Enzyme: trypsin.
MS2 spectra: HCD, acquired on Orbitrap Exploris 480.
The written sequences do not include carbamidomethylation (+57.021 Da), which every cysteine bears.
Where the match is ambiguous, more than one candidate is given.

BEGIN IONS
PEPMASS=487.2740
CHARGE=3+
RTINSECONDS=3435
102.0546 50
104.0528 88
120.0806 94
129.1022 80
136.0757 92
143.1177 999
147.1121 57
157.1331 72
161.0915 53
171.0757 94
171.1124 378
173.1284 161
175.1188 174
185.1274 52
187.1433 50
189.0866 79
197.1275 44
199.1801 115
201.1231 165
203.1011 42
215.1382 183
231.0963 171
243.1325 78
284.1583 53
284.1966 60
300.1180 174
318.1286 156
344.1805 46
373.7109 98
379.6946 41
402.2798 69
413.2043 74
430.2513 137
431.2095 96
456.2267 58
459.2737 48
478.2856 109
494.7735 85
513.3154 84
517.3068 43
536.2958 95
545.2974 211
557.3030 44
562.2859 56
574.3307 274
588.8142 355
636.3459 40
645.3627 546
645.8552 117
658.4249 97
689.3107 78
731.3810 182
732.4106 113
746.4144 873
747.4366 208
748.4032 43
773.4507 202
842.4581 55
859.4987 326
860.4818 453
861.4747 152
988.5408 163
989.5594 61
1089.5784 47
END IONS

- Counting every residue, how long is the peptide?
  14 residues in total.

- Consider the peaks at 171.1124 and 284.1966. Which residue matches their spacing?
  Here the gap is 113.0842, a match for leucine or isoleucine (L/I) with its residue mass of 113.0841.

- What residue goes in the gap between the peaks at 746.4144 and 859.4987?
  The difference is 113.0843, which corresponds to leucine or isoleucine (L/I), residue mass 113.0841.

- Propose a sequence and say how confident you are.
  GLLSTEITAGDVKR (confidence 99%)

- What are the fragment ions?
  102.0546 immonium E
143.1177 a2
161.0915 int. ST-CO
171.0757 int. ST-H2O
171.1124 b2
173.1284 int. LS-CO
175.1188 y1
187.1433 int. IT-CO
189.0866 int. ST
197.1275 int. IT-H2O
201.1231 int. LS
203.1011 int. TE-CO
215.1382 int. IT
231.0963 int. TE
243.1325 int. EI
284.1966 b3
300.1180 int. STE-H2O
318.1286 int. STE
344.1805 int. TEI
373.7109 y7(2+)
402.2798 y3
430.2513 y8(2+)
431.2095 int. LSTE
494.7735 y9(2+)
517.3068 y4
536.2958 y10-H2O(2+)
545.2974 y10(2+)
557.3030 y5-NH3
574.3307 y5
588.8142 y11(2+)
636.3459 y12-H2O(2+)
645.3627 y6
746.4144 y7
859.4987 y8
988.5408 y9
1089.5784 y10

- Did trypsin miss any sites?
  1, C-terminal to K13.

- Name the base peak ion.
  The identity of the m/z 143.1177 peak is a2: the first 2 residues (GL), charge 1+, minus CO.

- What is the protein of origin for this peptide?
  Alpha-galactosidase NEW3 domain-containing protein (HMPREF2531_04862, A0A139KR39, Bacteroides intestinalis), residues 256 to 269; number of other genes with the same peptide: 4.

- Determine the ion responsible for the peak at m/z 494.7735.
  The m/z 494.7735 peak is y9(2+), meaning the last 9 residues (EITAGDVKR), charge 2+.